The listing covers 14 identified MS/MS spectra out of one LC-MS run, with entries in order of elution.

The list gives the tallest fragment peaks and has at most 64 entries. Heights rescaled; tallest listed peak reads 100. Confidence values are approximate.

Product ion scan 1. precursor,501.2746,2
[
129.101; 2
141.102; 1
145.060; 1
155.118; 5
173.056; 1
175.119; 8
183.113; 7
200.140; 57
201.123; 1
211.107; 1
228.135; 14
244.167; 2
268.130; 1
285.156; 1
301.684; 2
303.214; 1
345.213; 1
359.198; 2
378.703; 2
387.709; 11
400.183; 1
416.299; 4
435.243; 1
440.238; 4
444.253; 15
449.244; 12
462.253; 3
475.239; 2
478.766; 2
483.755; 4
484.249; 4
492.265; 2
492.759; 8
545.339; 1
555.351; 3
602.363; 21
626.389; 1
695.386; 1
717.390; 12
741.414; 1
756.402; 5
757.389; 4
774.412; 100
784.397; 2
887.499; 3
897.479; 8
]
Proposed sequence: NLGDGELKR (high)
Formula: C41H72N14O15
Calculated monoisotopic mass: 1000.5302 Da
Precursor error: +4.5 ppm
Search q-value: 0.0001
Fragment assignments: 175.119 is y1; 303.214 is y2; 416.299 is y3; 545.339 is y4; 602.363 is y5; 301.684 is y5²⁺; 717.390 is y6; 359.198 is y6²⁺; 774.412 is y7; 387.709 is y7²⁺; 887.499 is y8; 444.253 is y8²⁺; 228.135 is b2; 285.156 is b3; 400.183 is b4; 756.402 is y7-H2O; 757.389 is y7-NH3; 378.703 is y7-H2O²⁺; 435.243 is y8-H2O²⁺; 211.107 is b2-NH3; 268.130 is b3-NH3; 200.140 is a2; 492.265 is precursor-H2O²⁺; 492.759 is precursor-NH3²⁺; 145.060 is int(GD-CO); 173.056 is int(GD)

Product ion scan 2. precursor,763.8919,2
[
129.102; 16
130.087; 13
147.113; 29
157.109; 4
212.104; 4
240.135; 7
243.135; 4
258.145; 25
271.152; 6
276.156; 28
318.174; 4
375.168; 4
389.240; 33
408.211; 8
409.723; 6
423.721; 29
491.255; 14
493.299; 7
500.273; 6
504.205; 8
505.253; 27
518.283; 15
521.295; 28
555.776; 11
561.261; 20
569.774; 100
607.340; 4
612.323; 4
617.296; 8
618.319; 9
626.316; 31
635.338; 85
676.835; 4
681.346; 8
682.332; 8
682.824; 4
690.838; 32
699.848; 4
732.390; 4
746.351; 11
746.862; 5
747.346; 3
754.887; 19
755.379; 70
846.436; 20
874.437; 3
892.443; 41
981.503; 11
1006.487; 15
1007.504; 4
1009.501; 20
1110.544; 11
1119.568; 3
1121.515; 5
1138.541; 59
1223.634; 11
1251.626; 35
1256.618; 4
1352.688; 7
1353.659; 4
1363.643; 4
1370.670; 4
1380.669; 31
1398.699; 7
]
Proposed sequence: RNHLNPNYELEK (high)
Formula: C66H103N21O21
Calculated monoisotopic mass: 1525.7637 Da
Precursor error: +3.6 ppm
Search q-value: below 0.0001
Fragment assignments: 147.113 is y1; 276.156 is y2; 389.240 is y3; 518.283 is y4; 681.346 is y5; 892.443 is y7; 1006.487 is y8; 1119.568 is y9; 1256.618 is y10; 1370.670 is y11; 271.152 is b2; 408.211 is b3; 521.295 is b4; 635.338 is b5; 732.390 is b6; 846.436 is b7; 423.721 is b7²⁺; 1009.501 is b8; 505.253 is b8²⁺; 1138.541 is b9; 569.774 is b9²⁺; 1251.626 is b10; 626.316 is b10²⁺; 1380.669 is b11; 690.838 is b11²⁺; 129.102 is y1-H2O; 130.087 is y1-NH3; 258.145 is y2-H2O; 500.273 is y4-H2O; 874.437 is y7-H2O; 676.835 is y11-H2O²⁺; 1121.515 is b9-NH3; 561.261 is b9-NH3²⁺; 1363.643 is b11-NH3; 493.299 is a4; 607.340 is a5; 981.503 is a8; 1110.544 is a9; 1223.634 is a10; 754.887 is precursor-H2O²⁺; 755.379 is precursor-NH3²⁺; 212.104 is int(NP); 243.135 is int(EL); 375.168 is int(PNY); 617.296 is int(PNYEL)

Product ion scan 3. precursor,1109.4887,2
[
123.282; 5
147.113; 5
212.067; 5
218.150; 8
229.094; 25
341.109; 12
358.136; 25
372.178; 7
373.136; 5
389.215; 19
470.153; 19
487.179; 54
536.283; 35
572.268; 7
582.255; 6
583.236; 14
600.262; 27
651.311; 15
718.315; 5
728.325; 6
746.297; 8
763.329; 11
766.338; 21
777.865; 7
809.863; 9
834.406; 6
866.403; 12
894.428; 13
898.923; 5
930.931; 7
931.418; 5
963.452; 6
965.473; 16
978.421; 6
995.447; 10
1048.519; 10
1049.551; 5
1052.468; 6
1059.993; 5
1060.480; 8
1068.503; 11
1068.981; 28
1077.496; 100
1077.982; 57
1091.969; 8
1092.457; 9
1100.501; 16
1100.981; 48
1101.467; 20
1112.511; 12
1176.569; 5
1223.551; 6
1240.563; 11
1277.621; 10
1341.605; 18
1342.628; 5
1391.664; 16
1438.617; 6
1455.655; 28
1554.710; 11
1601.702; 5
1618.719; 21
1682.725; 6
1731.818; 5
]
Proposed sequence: NNEELYNTQM[+15.9949]AKDDFGNAK (high)
Formula: C92H140N26O36S
Calculated monoisotopic mass: 2216.9644 Da
Precursor error: -0.7 ppm
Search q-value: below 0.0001
Fragment assignments: 147.113 is y1; 218.150 is y2; 389.215 is y4; 536.283 is y5; 651.311 is y6; 766.338 is y7; 894.428 is y8; 965.473 is y9; 1112.511 is y10; 1240.563 is y11; 1341.605 is y12; 1455.655 is y13; 728.325 is y13²⁺; 1618.719 is y14; 809.863 is y14²⁺; 1731.818 is y15; 866.403 is y15²⁺; 930.931 is y16²⁺; 995.447 is y17²⁺; 1052.468 is y18²⁺; 229.094 is b2; 358.136 is b3; 487.179 is b4; 600.262 is b5; 763.329 is b6; 978.421 is b8; 1176.569 is y11-CH4SO; 1223.551 is y11-NH3; 1277.621 is y12-CH4SO; 1391.664 is y13-CH4SO; 1438.617 is y13-NH3; 1601.702 is y14-NH3; 777.865 is y14-CH4SO²⁺; 834.406 is y15-CH4SO²⁺; 898.923 is y16-CH4SO²⁺; 963.452 is y17-CH4SO²⁺; 212.067 is b2-NH3; 341.109 is b3-NH3; 470.153 is b4-NH3; 582.255 is b5-H2O; 583.236 is b5-NH3; 746.297 is b6-NH3; 718.315 is b12-NH3²⁺; 572.268 is a5; 1077.496 is precursor-CH4SO²⁺; 1100.981 is precursor-NH3²⁺; 372.178 is int(EEL); 373.136 is int(NEE)

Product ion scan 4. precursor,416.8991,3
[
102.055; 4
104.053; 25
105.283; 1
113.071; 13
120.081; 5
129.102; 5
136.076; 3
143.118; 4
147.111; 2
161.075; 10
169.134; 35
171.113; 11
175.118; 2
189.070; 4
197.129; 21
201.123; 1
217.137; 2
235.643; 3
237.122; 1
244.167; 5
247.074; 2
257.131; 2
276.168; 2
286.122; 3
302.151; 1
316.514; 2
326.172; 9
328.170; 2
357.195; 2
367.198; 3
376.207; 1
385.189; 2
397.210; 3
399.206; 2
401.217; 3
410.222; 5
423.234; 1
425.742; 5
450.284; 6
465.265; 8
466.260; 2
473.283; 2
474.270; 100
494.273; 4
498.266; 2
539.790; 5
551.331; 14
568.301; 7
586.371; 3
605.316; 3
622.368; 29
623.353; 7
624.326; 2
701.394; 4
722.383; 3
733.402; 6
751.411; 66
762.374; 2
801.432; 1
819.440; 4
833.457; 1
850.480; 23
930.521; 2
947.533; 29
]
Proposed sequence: IGMPVEATFRK (high)
Formula: C56H93N15O15S
Calculated monoisotopic mass: 1247.6696 Da
Precursor error: +4.7 ppm
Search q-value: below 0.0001
Fragment assignments: 147.111 is y1; 450.284 is y3; 551.331 is y4; 276.168 is y4²⁺; 622.368 is y5; 751.411 is y6; 376.207 is y6²⁺; 850.480 is y7; 425.742 is y7²⁺; 947.533 is y8; 474.270 is y8²⁺; 316.514 is y8³⁺; 539.790 is y9²⁺; 568.301 is y10²⁺; 171.113 is b2; 302.151 is b3; 399.206 is b4; 129.102 is y1-H2O; 733.402 is y6-H2O; 833.457 is y7-NH3; 465.265 is y8-H2O²⁺; 143.118 is a2; 161.075 is int(GM-CO); 169.134 is int(PV-CO); 189.070 is int(GM); 197.129 is int(PV); 286.122 is int(GMP); 326.172 is int(PVE); 328.170 is int(MPV); 385.189 is int(GMPV); 397.210 is int(PVEA); 102.055 is immonium E; 104.053 is immonium M; 120.081 is immonium F

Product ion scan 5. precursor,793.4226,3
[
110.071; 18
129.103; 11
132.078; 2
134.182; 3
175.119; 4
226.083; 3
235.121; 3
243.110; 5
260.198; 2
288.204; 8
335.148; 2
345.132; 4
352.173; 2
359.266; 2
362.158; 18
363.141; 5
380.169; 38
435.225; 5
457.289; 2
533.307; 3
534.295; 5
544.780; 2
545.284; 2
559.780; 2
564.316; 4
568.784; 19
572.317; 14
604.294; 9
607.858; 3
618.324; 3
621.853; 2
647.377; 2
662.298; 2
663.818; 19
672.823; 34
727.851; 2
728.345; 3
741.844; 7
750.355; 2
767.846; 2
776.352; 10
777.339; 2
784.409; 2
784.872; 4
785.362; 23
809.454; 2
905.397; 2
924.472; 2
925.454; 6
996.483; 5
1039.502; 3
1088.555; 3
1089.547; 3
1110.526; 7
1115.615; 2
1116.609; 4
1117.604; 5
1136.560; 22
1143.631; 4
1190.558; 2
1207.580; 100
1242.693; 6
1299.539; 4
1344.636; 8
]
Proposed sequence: KIEKELSISDVPDDYLGKNSK (fairly high)
Formula: C104H172N26O37
Calculated monoisotopic mass: 2377.2377 Da
Precursor error: +3.5 ppm
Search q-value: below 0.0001
Fragment assignments: 533.307 is y5; 809.454 is y7; 924.472 is y8; 1039.502 is y9; 1136.560 is y10; 568.784 is y10²⁺; 618.324 is y11²⁺; 1143.631 is b10; 572.317 is b10²⁺; 1242.693 is b11; 621.853 is b11²⁺; 129.103 is y1-H2O; 559.780 is y10-H2O²⁺
Probably co-isolated: NQHPNAMTEFEIR, 2+, precursor 793.87. Ions: 175.119 is y1; 243.110 is b2; 288.204 is y2; 380.169 is b3; 564.316 is y4; 662.298 is b6; 996.483 is y8; 1110.526 is y9; 1207.580 is y10; 1299.539 is b11; 1344.636 is y11

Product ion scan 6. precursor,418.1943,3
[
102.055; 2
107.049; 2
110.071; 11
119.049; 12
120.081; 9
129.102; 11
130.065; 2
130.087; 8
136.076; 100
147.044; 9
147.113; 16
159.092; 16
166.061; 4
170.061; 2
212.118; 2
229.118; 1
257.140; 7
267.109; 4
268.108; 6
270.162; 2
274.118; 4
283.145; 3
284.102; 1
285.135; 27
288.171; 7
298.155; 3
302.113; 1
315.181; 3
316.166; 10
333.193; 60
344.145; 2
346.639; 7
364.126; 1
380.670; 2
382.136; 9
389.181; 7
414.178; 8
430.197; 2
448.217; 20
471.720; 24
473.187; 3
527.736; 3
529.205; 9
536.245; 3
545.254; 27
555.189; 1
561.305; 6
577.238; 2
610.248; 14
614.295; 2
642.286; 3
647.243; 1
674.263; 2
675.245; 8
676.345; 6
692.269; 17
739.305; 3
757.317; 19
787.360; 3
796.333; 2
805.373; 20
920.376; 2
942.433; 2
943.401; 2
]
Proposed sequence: YFHEDIDWK (high)
Formula: C60H77N13O17
Calculated monoisotopic mass: 1251.5560 Da
Precursor error: +4.0 ppm
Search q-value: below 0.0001
Fragment assignments: 147.113 is y1; 333.193 is y2; 448.217 is y3; 561.305 is y4; 805.373 is y6; 942.433 is y7; 471.720 is y7²⁺; 545.254 is y8²⁺; 577.238 is b4; 692.269 is b5; 346.639 is b5²⁺; 920.376 is b7; 129.102 is y1-H2O; 130.087 is y1-NH3; 315.181 is y2-H2O; 316.166 is y2-NH3; 787.360 is y6-H2O; 536.245 is y8-H2O²⁺; 674.263 is b5-H2O; 283.145 is a2; 229.118 is int(DI); 257.140 is int(FH-CO); 267.109 is int(HE); 274.118 is int(DW-CO); 285.135 is int(FH); 302.113 is int(DW); 344.145 is int(DID); 364.126 is int(HED-H2O); 382.136 is int(HED); 414.178 is int(FHE); 473.187 is int(EDID); 529.205 is int(FHED); 102.055 is immonium E; 110.071 is immonium H; 120.081 is immonium F; 136.076 is immonium Y; 159.092 is immonium W

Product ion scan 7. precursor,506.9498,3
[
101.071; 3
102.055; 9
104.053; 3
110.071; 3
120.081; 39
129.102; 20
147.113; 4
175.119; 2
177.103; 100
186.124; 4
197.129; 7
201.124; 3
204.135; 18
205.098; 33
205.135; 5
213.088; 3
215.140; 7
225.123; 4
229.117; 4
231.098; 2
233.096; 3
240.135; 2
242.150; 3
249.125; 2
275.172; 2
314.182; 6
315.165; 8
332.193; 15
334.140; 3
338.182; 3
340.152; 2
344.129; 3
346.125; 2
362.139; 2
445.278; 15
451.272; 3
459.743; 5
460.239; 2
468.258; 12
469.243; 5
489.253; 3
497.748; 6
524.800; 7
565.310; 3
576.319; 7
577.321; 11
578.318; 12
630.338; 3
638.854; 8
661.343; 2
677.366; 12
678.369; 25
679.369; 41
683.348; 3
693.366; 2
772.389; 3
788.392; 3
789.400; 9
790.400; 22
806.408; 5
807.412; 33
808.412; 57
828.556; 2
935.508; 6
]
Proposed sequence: ELDLIKNQNLYR (high)
Formula: C67H111N19O21
Calculated monoisotopic mass: 1517.8202 Da
Precursor error: +4.9 ppm
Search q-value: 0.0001
Fragment assignments: 175.119 is y1; 338.182 is y2; 565.310 is y4; 693.366 is y5; 807.412 is y6; 935.508 is y7; 468.258 is y7²⁺; 524.800 is y8²⁺; 638.854 is y10²⁺; 459.743 is y7-NH3²⁺; 630.338 is y10-NH3²⁺; 225.123 is b2-H2O; 340.152 is b3-H2O; 102.055 is a1; 215.140 is a2; 101.071 is immonium Q
Probably co-isolated: GFETMLQGK, 2+, precursor 505.75. Ions: 147.113 is y1; 204.135 is y2; 205.098 is b2; 332.193 is y3; 334.140 is b3; 445.278 is y4; 576.319 is y5; 677.366 is y6; 806.408 is y7

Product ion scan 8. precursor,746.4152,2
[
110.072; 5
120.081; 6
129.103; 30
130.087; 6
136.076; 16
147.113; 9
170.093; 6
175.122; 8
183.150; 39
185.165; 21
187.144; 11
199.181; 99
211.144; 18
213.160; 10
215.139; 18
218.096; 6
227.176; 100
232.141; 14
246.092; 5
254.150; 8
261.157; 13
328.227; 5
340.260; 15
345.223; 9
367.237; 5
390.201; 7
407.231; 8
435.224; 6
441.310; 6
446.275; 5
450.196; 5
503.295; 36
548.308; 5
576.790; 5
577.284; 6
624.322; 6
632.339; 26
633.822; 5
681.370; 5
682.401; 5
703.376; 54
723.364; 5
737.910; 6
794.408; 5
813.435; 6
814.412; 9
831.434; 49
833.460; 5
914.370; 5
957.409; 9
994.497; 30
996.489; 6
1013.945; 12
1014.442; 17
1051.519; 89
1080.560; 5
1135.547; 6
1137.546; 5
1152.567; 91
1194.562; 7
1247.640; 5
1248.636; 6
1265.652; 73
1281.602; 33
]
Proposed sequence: IILTGYQAEGTIGR (high)
Formula: C66H110N18O21
Calculated monoisotopic mass: 1490.8093 Da
Precursor error: +4.4 ppm
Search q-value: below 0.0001
Fragment assignments: 175.122 is y1; 232.141 is y2; 345.223 is y3; 446.275 is y4; 503.295 is y5; 632.339 is y6; 703.376 is y7; 831.434 is y8; 994.497 is y9; 1051.519 is y10; 1152.567 is y11; 576.790 is y11²⁺; 1265.652 is y12; 227.176 is b2; 340.260 is b3; 441.310 is b4; 814.412 is y8-NH3; 1135.547 is y11-NH3; 1247.640 is y12-H2O; 1248.636 is y12-NH3; 624.322 is y12-H2O²⁺; 199.181 is a2; 187.144 is int(LT-CO); 215.139 is int(LT); 435.224 is int(LTGY); 136.076 is immonium Y

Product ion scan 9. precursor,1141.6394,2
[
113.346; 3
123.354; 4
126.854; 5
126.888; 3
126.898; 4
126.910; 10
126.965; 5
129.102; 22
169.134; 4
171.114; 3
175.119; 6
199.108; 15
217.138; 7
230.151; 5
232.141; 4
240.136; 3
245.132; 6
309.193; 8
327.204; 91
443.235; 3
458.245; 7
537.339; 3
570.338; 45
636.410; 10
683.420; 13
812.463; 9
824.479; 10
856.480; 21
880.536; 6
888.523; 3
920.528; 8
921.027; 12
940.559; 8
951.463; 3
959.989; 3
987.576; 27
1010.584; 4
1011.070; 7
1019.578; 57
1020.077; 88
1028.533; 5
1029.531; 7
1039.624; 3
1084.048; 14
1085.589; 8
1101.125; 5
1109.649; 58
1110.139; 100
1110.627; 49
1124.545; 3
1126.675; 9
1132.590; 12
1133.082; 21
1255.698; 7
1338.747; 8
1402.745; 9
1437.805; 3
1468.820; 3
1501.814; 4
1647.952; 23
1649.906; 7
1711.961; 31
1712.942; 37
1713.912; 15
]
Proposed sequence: LMPTKPLVM[+15.9949]ESVKEIPQLGR (high)
Formula: C101H176N26O29S2
Calculated monoisotopic mass: 2281.2538 Da
Precursor error: +4.6 ppm
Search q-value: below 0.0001
Fragment assignments: 175.119 is y1; 232.141 is y2; 570.338 is y5; 683.420 is y6; 812.463 is y7; 940.559 is y8; 1039.624 is y9; 1126.675 is y10; 1255.698 is y11; 1402.745 is y12; 1501.814 is y13; 1711.961 is y15; 856.480 is y15²⁺; 920.528 is y16²⁺; 1019.578 is y18²⁺; 245.132 is b2; 443.235 is b4; 880.536 is b8; 1712.942 is b15; 1109.649 is y10-NH3; 1338.747 is y12-CH4SO; 1437.805 is y13-CH4SO; 1647.952 is y15-CH4SO; 824.479 is y15-CH4SO²⁺; 888.523 is y16-CH4SO²⁺; 987.576 is y18-CH4SO²⁺; 1010.584 is y18-H2O²⁺; 1011.070 is y18-NH3²⁺; 217.138 is a2; 309.193 is int(PTK-H2O); 327.204 is int(PTK); 458.245 is int(MPTK); 537.339 is int(PTKPL); 636.410 is int(PTKPLV); 921.027 is y16²⁺+i; 1020.077 is y18²⁺+i

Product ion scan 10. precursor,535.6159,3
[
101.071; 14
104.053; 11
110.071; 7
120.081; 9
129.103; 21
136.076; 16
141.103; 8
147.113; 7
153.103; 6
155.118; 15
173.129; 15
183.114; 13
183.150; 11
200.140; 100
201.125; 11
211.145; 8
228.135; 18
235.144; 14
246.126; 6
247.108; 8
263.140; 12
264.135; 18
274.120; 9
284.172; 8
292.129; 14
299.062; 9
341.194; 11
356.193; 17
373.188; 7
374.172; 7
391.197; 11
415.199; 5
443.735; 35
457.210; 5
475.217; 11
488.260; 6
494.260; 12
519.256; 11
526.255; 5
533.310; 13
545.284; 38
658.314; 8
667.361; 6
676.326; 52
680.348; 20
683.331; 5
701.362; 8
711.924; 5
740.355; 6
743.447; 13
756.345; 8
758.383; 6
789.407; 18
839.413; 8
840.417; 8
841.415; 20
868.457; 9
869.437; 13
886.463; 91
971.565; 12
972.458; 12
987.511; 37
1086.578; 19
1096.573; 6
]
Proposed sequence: NIQYVTPLMGFGHK (high)
Formula: C74H113N19O19S
Calculated monoisotopic mass: 1603.8181 Da
Precursor error: +4.8 ppm
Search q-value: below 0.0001
Fragment assignments: 147.113 is y1; 284.172 is y2; 341.194 is y3; 488.260 is y4; 545.284 is y5; 676.326 is y6; 789.407 is y7; 886.463 is y8; 443.735 is y8²⁺; 987.511 is y9; 494.260 is y9²⁺; 1086.578 is y10; 228.135 is b2; 356.193 is b3; 519.256 is b4; 129.103 is y1-H2O; 869.437 is y8-NH3; 680.348 is y12-H2O²⁺; 701.362 is b6-H2O; 200.140 is a2; 173.129 is int(VT-CO); 183.114 is int(VT-H2O); 183.150 is int(PL-CO); 201.125 is int(VT); 211.145 is int(PL); 235.144 is int(YV-CO); 263.140 is int(YV); 264.135 is int(QY-CO); 292.129 is int(QY); 391.197 is int(QYV); 101.071 is immonium Q; 104.053 is immonium M; 110.071 is immonium H; 120.081 is immonium F; 136.076 is immonium Y

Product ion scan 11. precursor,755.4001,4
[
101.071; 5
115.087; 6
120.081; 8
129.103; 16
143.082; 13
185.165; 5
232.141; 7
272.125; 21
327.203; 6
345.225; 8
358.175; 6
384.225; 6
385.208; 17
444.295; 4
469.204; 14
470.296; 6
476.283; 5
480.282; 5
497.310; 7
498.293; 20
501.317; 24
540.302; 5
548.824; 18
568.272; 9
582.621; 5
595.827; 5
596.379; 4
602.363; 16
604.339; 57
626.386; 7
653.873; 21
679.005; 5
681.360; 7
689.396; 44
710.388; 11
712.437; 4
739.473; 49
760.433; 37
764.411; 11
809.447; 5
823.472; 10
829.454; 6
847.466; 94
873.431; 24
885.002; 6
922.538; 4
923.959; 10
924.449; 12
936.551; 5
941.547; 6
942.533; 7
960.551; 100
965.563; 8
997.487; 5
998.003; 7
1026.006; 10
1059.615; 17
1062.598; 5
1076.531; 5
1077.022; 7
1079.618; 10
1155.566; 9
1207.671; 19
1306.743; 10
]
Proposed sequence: LGVNLVIGTTGFTPEQRAEMEDAISKNK (fairly high)
Formula: C130H216N36O44S
Calculated monoisotopic mass: 3017.5492 Da
Precursor error: +7.3 ppm
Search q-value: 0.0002
Fragment assignments: 476.283 is y4; 873.431 is y15²⁺; 582.621 is y15³⁺; 923.959 is y16²⁺; 997.487 is y17²⁺; 1026.006 is y18²⁺; 1076.531 is y19²⁺; 1155.566 is y21²⁺; 384.225 is b4; 497.310 is b5; 596.379 is b6; 129.103 is y1-H2O; 480.282 is b5-NH3; 101.071 is immonium Q; 120.081 is immonium F
Probably co-isolated: AAELLKIPENQVLSASTGVIGR, 3+, precursor 756.10. Ions: 143.082 is b2; 232.141 is y2; 272.125 is b3; 345.225 is y3; 385.208 is b4; 444.295 is y4; 498.293 is b5; 501.317 is y5; 602.363 is y6; 626.386 is b6; 689.396 is y7; 739.473 is b7; 760.433 is y8; 847.466 is y9; 960.551 is y10; 1059.615 is y11; 1079.618 is b10; 1207.671 is b11; 1306.743 is b12

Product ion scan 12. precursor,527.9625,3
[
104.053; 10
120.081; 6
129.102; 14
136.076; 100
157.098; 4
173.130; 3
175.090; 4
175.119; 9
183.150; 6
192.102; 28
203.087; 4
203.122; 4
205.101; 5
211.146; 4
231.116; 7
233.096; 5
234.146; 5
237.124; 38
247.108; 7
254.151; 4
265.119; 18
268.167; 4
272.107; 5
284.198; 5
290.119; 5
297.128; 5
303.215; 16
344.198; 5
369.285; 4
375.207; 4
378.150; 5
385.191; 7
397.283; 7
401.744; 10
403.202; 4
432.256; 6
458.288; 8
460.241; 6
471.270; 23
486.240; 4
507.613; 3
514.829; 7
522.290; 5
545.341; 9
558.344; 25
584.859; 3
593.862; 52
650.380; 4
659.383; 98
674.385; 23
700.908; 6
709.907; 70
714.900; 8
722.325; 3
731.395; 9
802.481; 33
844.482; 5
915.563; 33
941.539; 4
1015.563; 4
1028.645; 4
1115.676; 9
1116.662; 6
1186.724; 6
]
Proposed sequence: YTMASIIKELEKR (high)
Formula: C70H120N18O21S
Calculated monoisotopic mass: 1580.8596 Da
Precursor error: +3.8 ppm
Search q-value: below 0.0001
Fragment assignments: 175.119 is y1; 303.215 is y2; 432.256 is y3; 545.341 is y4; 674.385 is y5; 802.481 is y6; 401.744 is y6²⁺; 915.563 is y7; 458.288 is y7²⁺; 1028.645 is y8; 514.829 is y8²⁺; 1115.676 is y9; 558.344 is y9²⁺; 1186.724 is y10; 593.862 is y10²⁺; 659.383 is y11²⁺; 709.907 is y12²⁺; 265.119 is b2; 584.859 is y10-H2O²⁺; 650.380 is y11-H2O²⁺; 700.908 is y12-H2O²⁺; 247.108 is b2-H2O; 378.150 is b3-H2O; 237.124 is a2; 522.290 is precursor-NH3³⁺; 175.090 is int(MA-CO); 203.087 is int(MA); 205.101 is int(TM-CO); 233.096 is int(TM); 272.107 is int(MAS-H2O); 290.119 is int(MAS); 403.202 is int(MASI); 104.053 is immonium M; 136.076 is immonium Y

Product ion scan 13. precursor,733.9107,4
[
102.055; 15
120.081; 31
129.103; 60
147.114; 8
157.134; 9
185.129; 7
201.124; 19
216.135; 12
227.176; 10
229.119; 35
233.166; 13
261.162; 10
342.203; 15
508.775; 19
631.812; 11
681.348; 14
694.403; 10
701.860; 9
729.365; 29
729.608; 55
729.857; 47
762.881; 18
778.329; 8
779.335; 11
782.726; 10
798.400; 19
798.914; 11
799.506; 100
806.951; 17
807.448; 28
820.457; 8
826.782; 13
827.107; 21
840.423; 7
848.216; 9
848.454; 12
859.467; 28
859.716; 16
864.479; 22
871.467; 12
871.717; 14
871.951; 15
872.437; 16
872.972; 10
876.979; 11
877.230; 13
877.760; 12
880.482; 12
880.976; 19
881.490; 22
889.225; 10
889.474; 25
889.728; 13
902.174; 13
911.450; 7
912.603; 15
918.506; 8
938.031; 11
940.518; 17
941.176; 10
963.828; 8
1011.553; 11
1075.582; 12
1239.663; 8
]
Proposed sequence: IDLLNDVNFKDIEEFSKIPSIITIR (fairly high)
Formula: C134H218N32O41
Calculated monoisotopic mass: 2931.5957 Da
Precursor error: +6.1 ppm
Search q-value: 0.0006
Fragment assignments: 799.506 is y7; 912.603 is y8; 1075.582 is y18²⁺; 1239.663 is y21²⁺; 826.782 is y21³⁺; 864.479 is y22³⁺; 902.174 is y23³⁺; 940.518 is y24³⁺; 229.119 is b2; 342.203 is b3; 201.124 is a2; 102.055 is immonium E; 120.081 is immonium F

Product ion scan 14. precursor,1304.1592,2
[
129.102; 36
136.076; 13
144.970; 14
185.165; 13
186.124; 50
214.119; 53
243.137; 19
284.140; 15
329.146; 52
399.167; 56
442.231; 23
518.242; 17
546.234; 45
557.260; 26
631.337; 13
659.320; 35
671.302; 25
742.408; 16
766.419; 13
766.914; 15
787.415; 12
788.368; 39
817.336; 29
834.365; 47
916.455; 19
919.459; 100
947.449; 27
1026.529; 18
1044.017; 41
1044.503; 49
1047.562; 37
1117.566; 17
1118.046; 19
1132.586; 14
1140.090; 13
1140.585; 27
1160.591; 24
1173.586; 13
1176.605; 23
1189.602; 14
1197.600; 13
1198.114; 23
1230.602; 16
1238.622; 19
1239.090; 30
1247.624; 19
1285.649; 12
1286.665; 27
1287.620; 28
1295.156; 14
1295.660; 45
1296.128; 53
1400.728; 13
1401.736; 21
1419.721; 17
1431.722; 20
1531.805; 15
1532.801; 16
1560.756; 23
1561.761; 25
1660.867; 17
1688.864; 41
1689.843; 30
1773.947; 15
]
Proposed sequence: NVDLDNYINKIEEKPWDFIEI (fairly high); or NVDLDNYINKIEEKPWDFIEL (very low)
The I/L forms fit the peaks equally well.
Formula: C120H179N27O38
Calculated monoisotopic mass: 2606.2904 Da
Precursor error: +5.1 ppm
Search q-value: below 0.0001
Fragment assignments, taking the likeliest candidate: 919.459 is y7; 1047.562 is y8; 1176.605 is y9; 1660.867 is y13; 1773.947 is y14; 1140.090 is y18²⁺; 1197.600 is y19²⁺; 214.119 is b2; 329.146 is b3; 442.231 is b4; 557.260 is b5; 671.302 is b6; 834.365 is b7; 947.449 is b8; 1189.602 is b10; 1431.722 is b12; 1560.756 is b13; 1688.864 is b14; 1044.017 is b17²⁺; 1238.622 is b20²⁺; 243.137 is y2-H2O; 1287.620 is y10-H2O; 1400.728 is y11-H2O; 817.336 is b7-NH3; 1285.649 is b11-NH3; 186.124 is a2; 1295.156 is precursor-H2O²⁺; 1295.660 is precursor-NH3²⁺; 284.140 is int(PW); 399.167 is int(PWD); 546.234 is int(PWDF); 659.320 is int(PWDFI); 788.368 is int(PWDFIE); 136.076 is immonium Y; 1140.585 is y18²⁺+i; 1401.736 is y11-H2O+i; 1561.761 is b13+i

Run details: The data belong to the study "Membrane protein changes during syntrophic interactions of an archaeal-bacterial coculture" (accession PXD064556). Species in the dataset: Nitratidesulfovibrio vulgaris str. Hildenborough and Methanococcus maripaludis S2. The study examines how membrane proteins change when the methanogenic archaeon Methanococcus maripaludis grows in syntrophic coculture with the bacterium Desulfovibrio vulgaris. Monocultures of each partner and cocultures were grown anaerobically in CCMA medium to stationary phase, in 5 biological replicates each, and analysed by label-free proteomics. Proteolytic enzyme: trypsin. Run on Orbitrap Exploris 480, fragmented with HCD.